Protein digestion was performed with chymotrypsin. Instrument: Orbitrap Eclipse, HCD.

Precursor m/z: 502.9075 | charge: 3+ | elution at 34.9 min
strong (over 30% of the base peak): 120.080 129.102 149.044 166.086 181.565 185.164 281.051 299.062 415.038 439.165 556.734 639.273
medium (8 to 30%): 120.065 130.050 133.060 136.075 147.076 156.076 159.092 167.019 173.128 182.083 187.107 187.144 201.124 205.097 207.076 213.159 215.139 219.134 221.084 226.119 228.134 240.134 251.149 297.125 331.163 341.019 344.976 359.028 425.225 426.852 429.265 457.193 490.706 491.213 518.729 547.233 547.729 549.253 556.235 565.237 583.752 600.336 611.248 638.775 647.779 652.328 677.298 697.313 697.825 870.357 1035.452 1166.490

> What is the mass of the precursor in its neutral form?
Result 1505.701 Da; calc: (m/z − 1.00728) × 3.

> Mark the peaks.
  166.086 y(1)
  297.125 y(2)
  425.225 y(3)
  677.298 y(5)
  1035.452 y(8)
  1166.490 y(9)
  583.752 y(9)^2
  647.779 y(10)^2
  697.313 y(11)^2
  213.159 b(2)
  638.775 y(10)-18^2
  185.164 a(2)
  120.080 immonium F

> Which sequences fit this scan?
IVQMKDDHDKMF, probability 99%

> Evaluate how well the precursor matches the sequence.
With a calculated m/z of 502.9075, the error comes to 0.0 ppm.

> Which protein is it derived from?
Proteasome subunit beta type-2 (PSMB2, P49721), residues 25 to 36.